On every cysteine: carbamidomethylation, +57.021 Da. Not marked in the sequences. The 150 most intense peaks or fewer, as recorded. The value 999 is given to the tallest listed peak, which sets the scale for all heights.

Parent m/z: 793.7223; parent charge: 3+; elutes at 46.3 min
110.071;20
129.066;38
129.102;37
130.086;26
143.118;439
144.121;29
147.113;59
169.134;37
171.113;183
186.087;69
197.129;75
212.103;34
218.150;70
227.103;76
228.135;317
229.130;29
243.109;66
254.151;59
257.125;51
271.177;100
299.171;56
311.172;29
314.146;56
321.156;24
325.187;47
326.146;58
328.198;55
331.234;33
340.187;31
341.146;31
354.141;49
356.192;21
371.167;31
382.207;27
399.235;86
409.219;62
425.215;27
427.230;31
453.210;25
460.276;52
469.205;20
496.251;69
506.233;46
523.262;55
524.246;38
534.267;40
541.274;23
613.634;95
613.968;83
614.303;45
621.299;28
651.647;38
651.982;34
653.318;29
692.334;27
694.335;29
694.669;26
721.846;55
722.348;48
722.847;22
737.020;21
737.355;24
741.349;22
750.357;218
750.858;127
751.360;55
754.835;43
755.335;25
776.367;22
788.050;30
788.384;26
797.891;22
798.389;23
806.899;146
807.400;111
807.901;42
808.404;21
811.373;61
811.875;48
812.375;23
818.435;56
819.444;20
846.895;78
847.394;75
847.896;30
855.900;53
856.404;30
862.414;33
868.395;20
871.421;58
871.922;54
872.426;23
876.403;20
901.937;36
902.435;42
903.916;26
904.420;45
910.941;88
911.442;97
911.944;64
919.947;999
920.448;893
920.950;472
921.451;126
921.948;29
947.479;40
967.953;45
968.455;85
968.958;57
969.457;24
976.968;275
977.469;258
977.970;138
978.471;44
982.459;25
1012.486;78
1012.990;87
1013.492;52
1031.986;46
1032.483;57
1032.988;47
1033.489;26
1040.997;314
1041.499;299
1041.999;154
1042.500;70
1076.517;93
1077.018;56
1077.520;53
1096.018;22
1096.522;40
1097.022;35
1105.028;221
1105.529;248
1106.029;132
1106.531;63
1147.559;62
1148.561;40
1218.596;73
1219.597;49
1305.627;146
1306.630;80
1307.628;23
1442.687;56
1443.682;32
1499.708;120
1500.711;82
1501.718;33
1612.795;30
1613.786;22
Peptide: GLGAGANPEIGHSAAEESRDEIAK
ID confidence: secure, 99%
Monoisotopic mass: 2378.1462 Da | Matched intensity: 85% | Protein match: Cell division protein FtsZ (ftsZ, A0A857DJR7) | Residues: 68-91 | Order not shown by the fragments: G1-L2, S18-D20
Assignments: 110.071: imm. H; 129.066: int GA; 129.102: y1-H2O; 130.086: y1-NH3; 143.118: a2; 144.121: a2 isotope; 147.113: y1; 171.113: b2; 186.087: int AN; 212.103: int NP; 218.150: y2; 227.103: int PE; 228.135: b3; 243.109: int GAN; 257.125: int GAGA; 271.177: a4; 299.171: b4; 314.146: int AGAN; 328.198: a5; 331.234: y3; 340.187: int PEI; 341.146: int NPE; 356.192: b5; 399.235: a6; 409.219: b6-H2O; 427.230: b6; 460.276: y4; 523.262: b7-H2O; 524.246: b7-NH3; 534.267: int PEIGH; 541.274: b7; 621.299: b8-NH3; 653.318: y12^2+; 721.846: y13^2+; 722.348: y13^2+ isotope; 722.847: y13^2+ 2nd isotope; 737.020: y22^3+; 737.355: y22^3+ isotope; 741.349: y14-H2O^2+; 750.357: y14^2+; 750.858: y14^2+ isotope; 751.360: y14^2+ 2nd isotope; 788.050: prec-NH3^3+; 788.384: prec-NH3^3+ isotope; 797.891: y15-H2O^2+; 798.389: y15-H2O^2+ isotope; 806.899: y15^2+; 807.400: y15^2+ isotope; 807.901: y15^2+ 2nd isotope; 808.404: y15^2+ 3rd isotope; 818.435: y7; 819.444: y7 isotope; 862.414: y16-H2O^2+; 871.421: y16^2+; 871.922: y16^2+ isotope; 872.426: y16^2+ 2nd isotope; 910.941: y17-H2O^2+; 911.442: y17-H2O^2+ isotope; 911.944: y17-H2O^2+ 2nd isotope; 919.947: y17^2+; 920.448: y17^2+ isotope; 920.950: y17^2+ 2nd isotope; 921.451: y17^2+ 3rd isotope; 947.479: y8; 968.455: y18-NH3^2+; 968.958: y18-NH3^2+ isotope; 969.457: y18-NH3^2+ 2nd isotope; 976.968: y18^2+; 977.469: y18^2+ isotope; 977.970: y18^2+ 2nd isotope; 978.471: y18^2+ 3rd isotope; 1012.486: y19^2+; 1012.990: y19^2+ isotope; 1013.492: y19^2+ 2nd isotope; 1031.986: y20-H2O^2+; 1032.483: y20-H2O^2+ isotope; 1032.988: y20-H2O^2+ 2nd isotope; 1033.489: y20-H2O^2+ 3rd isotope; 1040.997: y20^2+; 1041.499: y20^2+ isotope; 1041.999: y20^2+ 2nd isotope; 1042.500: y20^2+ 3rd isotope; 1076.517: y9; 1077.520: y9 isotope; 1096.018: y22-H2O^2+; 1096.522: y22-NH3^2+; 1097.022: y22-NH3^2+ isotope; 1105.028: y22^2+; 1105.529: y22^2+ isotope; 1106.029: y22^2+ 2nd isotope; 1106.531: y22^2+ 3rd isotope; 1147.559: y10; 1148.561: y10 isotope; 1218.596: y11; 1219.597: y11 isotope; 1305.627: y12; 1306.630: y12 isotope; 1307.628: y12 2nd isotope; 1442.687: y13; 1443.682: y13 isotope; 1499.708: y14; 1500.711: y14 isotope; 1501.718: y14 2nd isotope; 1612.795: y15; 1613.786: y15 isotope

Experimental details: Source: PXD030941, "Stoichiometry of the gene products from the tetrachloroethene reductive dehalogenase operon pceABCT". The biological material was derived from Dehalobacter restrictus. Protease for the digest: trypsin. The instrument in this experiment was Orbitrap Exploris 480; ions were fragmented by HCD.